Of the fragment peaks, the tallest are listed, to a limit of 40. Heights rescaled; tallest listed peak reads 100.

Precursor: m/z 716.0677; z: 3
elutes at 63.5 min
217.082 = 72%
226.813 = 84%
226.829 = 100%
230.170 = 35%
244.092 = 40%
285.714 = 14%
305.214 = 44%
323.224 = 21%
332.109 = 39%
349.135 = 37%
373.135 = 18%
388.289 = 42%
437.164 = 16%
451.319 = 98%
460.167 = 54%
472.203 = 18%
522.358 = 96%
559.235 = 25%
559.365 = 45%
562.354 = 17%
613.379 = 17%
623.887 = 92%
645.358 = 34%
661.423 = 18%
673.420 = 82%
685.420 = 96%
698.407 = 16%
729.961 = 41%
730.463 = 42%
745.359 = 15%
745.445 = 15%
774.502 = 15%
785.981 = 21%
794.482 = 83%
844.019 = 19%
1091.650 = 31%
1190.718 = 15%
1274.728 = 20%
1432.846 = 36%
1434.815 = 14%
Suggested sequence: SEDQVELVEK(tmtpro)YAK(tmtpro)
Estimated probability: 99%
PTMs: a TMTpro tag on K10 and a TMTpro tag on K13
Chemical formula: C83[13C]14H158N18[15N]4O31
Calculated mass: 2145.1814 Da
Precursor error: -0.1 ppm
Backbone bonds with an ion: 11 of 12
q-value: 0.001
Peaks accounted for: y1+ (451.319); y2+ (522.358); y3+ (685.420); y5++ (623.887); y8++ (794.482); y6++ (673.420); b2+ (217.082); b4+ (460.167); y4++ (559.365); intact tag (305.214); y7++ 13C (730.463); y7++ (729.961); internal DQ (244.092); b3+ (332.109); b5+ (559.235); y9++ (844.019); internal EDQ (373.135); internal EDQV (472.203); internal VEK(tmtpro) (661.423); internal EK(tmtpro) (562.354); internal LVEK(tmtpro) (774.502)

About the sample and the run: The digest was prepared with trypsin. The instrument was Orbitrap Fusion Lumos.